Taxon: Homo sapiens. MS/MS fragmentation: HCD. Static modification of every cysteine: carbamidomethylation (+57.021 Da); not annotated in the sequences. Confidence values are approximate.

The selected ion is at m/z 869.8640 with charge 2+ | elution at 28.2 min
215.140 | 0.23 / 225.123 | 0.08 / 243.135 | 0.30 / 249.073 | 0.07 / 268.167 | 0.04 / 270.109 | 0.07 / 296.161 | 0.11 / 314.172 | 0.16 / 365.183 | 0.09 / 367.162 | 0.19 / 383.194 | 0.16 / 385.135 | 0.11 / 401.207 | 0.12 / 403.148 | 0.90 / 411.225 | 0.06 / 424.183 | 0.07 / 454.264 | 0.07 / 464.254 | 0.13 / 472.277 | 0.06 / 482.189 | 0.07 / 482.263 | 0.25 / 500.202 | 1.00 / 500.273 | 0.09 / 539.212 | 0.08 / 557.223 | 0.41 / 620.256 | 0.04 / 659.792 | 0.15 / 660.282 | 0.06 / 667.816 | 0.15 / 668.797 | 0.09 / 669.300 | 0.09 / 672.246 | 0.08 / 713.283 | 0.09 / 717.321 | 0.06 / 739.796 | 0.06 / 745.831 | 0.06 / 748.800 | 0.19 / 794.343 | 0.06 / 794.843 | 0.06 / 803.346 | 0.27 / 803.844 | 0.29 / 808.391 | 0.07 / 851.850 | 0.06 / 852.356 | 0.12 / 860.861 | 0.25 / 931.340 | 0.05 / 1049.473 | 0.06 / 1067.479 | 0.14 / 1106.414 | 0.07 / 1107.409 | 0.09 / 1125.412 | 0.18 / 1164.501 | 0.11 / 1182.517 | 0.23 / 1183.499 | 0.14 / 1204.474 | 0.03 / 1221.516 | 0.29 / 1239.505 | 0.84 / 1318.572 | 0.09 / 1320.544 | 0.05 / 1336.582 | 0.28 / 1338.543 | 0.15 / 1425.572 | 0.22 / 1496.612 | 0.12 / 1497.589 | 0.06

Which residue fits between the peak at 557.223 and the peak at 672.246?
Gap of 115.023 observed, consistent with residue mass 115.027 for aspartate (D).

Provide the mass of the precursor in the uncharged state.
Subtract 1.00728 from the m/z and multiply the result by 2: 1737.713 Da.

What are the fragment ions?
249.073 y2 +DD
403.148 y4 +PG
500.202 y5 +P
557.223 y6 +G
672.246 y7 +D
931.340 y10 +SGD
1125.412 y12 +GH
1425.572 y15 +SVN
713.283 y15(2+)
1496.612 y16 +A
748.800 y16(2+)
243.135 b2 +EL
314.172 b3 +A
401.207 b4 +S
500.273 b5 +V
808.391 b8 +NGH
1067.479 b11 +SGD
1182.517 b12 +D
1336.582 b14 +GP
668.797 b14(2+)
717.321 b15(2+) +P
745.831 b16(2+) +G
803.346 b17(2+) +D
385.135 y4-H2O
482.189 y5-H2O
539.212 y6-H2O
1107.409 y12-H2O
739.796 y16-H2O(2+)
225.123 b2-H2O
296.161 b3-H2O
383.194 b4-H2O
482.263 b5-H2O
1049.473 b11-H2O
1164.501 b12-H2O
1221.516 b13-H2O
1318.572 b14-H2O
659.792 b14-H2O(2+)
660.282 b14-NH3(2+)
794.343 b17-H2O(2+)
794.843 b17-NH3(2+)
215.140 a2
472.277 a5
860.861 p-H2O(2+)
270.109 internal DGP
367.162 internal DGPP
669.300 b14(2+) M+1
803.844 b17(2+) M+1

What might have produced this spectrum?
ELASVNGHSGDDGPPGDD (prob. 99%)

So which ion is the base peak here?
m/z 500.202 corresponds to y5, i.e. the last 5 residues (PPGDD), charge 1+.

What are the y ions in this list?
y2, y4, y5, y6, y7, y10, y12, y15 and y16.